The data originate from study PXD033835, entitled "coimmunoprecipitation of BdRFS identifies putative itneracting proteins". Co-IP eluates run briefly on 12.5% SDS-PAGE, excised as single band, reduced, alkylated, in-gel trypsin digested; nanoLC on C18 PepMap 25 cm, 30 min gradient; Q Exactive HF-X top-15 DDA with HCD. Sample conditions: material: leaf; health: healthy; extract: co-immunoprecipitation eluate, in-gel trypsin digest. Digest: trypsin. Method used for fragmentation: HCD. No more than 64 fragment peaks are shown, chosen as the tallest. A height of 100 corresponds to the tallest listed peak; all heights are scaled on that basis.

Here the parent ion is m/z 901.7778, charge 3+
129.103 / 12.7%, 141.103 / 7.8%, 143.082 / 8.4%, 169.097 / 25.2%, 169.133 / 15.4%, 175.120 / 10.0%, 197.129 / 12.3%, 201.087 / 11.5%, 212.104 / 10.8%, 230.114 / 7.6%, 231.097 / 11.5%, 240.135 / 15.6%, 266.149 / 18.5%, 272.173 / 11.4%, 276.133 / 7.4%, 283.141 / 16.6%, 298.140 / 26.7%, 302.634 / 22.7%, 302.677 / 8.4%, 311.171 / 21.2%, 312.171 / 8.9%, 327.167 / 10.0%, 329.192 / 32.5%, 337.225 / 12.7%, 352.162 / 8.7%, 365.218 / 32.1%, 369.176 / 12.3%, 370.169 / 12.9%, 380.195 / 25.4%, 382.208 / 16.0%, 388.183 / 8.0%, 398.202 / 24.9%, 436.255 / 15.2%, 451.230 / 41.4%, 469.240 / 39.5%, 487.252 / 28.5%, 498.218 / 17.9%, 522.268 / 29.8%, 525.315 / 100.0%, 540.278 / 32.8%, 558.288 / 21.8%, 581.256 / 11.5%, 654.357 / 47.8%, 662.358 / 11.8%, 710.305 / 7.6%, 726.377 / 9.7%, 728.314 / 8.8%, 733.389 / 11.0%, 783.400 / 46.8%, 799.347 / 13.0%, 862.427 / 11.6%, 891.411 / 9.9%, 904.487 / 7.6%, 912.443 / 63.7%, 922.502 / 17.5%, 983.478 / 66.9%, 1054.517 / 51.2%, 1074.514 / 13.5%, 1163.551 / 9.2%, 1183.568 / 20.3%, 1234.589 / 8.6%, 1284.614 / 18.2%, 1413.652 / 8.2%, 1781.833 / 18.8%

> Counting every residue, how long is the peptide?
Residues: 28.

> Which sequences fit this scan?
AASASVAPAPVPAEAETEAAEEEPVGPR [very high, 99%]

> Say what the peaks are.
int AP-28 (141.103), b(2) (143.082), int AP (169.097), int PV-28 (169.133), y(1) (175.120), int PV (197.129), int AE (201.087), b(3)-18 (212.104), b(3) (230.114), int ET (231.097), int APA (240.135), int PAP (266.149), y(2) (272.173), b(4)-18 (283.141), int PAE (298.140), y(3)-17 (312.171), y(3) (329.192), int PAPV (365.218), int PAEA (369.176), b(5)-18 (370.169), b(5) (388.183), b(6)-18 (469.240), b(6) (487.252), int PAEAE (498.218), y(5) (525.315), b(7)-18 (540.278), b(7) (558.288), y(6) (654.357), b(9) (726.377), y(7) (783.400), y(17)^2 (891.411), b(11)-18 (904.487), y(8) (912.443), b(11) (922.502), y(9) (983.478), y(10) (1054.517), y(11) (1183.568), y(12) (1284.614), y(13) (1413.652), y(17) (1781.833)

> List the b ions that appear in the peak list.
b2, b3, b5, b6, b7, b9 and b11.

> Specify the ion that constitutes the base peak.
m/z 525.315 is identified as y(5), representing the last 5 residues (PVGPR), charge 1+.

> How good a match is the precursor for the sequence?
Expected m/z 901.7751; deviation +3.0 ppm.